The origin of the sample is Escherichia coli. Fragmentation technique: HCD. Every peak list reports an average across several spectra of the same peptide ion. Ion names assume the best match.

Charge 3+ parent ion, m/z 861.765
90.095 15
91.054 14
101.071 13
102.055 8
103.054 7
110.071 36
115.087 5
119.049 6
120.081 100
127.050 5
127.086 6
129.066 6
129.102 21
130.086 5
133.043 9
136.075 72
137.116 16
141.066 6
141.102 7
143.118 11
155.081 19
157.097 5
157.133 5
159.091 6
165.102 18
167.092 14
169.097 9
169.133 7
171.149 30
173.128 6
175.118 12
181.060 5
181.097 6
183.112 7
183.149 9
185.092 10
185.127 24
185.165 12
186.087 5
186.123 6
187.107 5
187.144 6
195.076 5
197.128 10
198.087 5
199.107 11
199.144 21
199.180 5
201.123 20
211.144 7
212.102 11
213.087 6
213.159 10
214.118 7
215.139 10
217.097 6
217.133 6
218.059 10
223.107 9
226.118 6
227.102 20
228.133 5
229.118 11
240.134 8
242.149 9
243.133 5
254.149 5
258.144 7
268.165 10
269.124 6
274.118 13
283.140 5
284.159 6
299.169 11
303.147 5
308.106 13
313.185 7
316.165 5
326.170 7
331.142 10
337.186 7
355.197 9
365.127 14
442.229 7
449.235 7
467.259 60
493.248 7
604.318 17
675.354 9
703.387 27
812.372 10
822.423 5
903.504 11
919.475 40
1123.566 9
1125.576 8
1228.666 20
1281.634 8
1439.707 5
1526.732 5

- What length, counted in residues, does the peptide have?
  Residue count: 25.

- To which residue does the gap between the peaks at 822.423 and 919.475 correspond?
  The separation is 97.052, consistent with proline (P) at residue mass 97.053.

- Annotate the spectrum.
  110.071 Imm-H, 120.081 Imm-F, 133.043 Imm-C(cam), 171.149 a2, 185.127 y1, 199.144 b2, 240.134 int. GLS-H2O, 258.144 int. GLS, 268.165 int. PGL, 269.124 int. NPG, 283.140 int. PAN, 299.169 y2, 316.165 int. PFA, 331.142 int. C[Carbamidomethyl]GI, 355.197 int. PGLS, 365.127 int. FC[Carbamidomethyl]G, 442.229 int. PGLSS, 467.259 y4, 604.318 y5, 675.354 y6, 822.423 y7, 919.475 y8, 1123.566 y10, 1281.634 y12, 1439.707 y14, 1526.732 y15

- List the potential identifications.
  VVFC[Carbamidomethyl]GINPGLSSAGTGFPFAHPANR[Label:13C(6)15N(4)], very strong, 99%

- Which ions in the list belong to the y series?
  y1, y2, y4, y5, y6, y7, y8, y10, y12, y14 and y15.

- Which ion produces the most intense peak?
  Peak at m/z 120.081, assigned Imm-F: the immonium ion of phenylalanine.

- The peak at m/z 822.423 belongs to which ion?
  m/z 822.423 is y7: the last 7 residues (FAHPANR), charge 1+.